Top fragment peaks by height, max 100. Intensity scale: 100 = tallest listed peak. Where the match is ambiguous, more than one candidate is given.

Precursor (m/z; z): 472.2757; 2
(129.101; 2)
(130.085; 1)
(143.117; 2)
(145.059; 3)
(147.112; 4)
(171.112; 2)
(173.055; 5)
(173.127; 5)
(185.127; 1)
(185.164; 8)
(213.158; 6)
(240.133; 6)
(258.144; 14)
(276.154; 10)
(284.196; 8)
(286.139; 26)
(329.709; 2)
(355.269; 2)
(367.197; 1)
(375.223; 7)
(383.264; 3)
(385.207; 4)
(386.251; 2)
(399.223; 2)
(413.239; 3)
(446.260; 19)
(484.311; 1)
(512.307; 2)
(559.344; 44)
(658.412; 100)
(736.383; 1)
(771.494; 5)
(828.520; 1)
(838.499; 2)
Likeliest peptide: DGIVLAVEK
Match confidence: 99%
Mods: none
Molecular formula: C42H74N10O14
Monoisotopic mass: 942.5386 Da
Precursor mass error: -1.9 ppm
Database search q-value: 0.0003
Order not fixed by the main ion series: none
Identified fragments: {"y6": 658.412, "y5": 559.344, "b3": 286.139, "y4": 446.260, "a3": 258.144, "y2": 276.154, "int VLA": 284.196, "int IV-CO": 185.164, "y3": 375.223, "int IV": 213.158, "y7": 771.494, "b2": 173.055, "y1": 147.112, "b4": 385.207, "int LAVE": 413.239, "int GIVL": 383.264, "a2": 145.059, "int GI-CO": 143.117, "y1-H2O": 129.101, "int GI": 171.112, "y7^2+": 386.251, "y6^2+": 329.709, "y1-NH3": 130.085, "b4-H2O": 367.197, "int LA": 185.127, "y8": 828.520}

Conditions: Organisms in this study: Yarrowia lipolytica and Rhodotorula toruloides. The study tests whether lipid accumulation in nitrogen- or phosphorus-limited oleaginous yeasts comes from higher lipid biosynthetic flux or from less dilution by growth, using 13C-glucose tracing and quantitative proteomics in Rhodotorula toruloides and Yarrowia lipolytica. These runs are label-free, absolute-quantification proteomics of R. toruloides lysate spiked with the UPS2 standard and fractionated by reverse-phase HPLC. Protein digestion was performed with trypsin. Peptides were fragmented with HCD.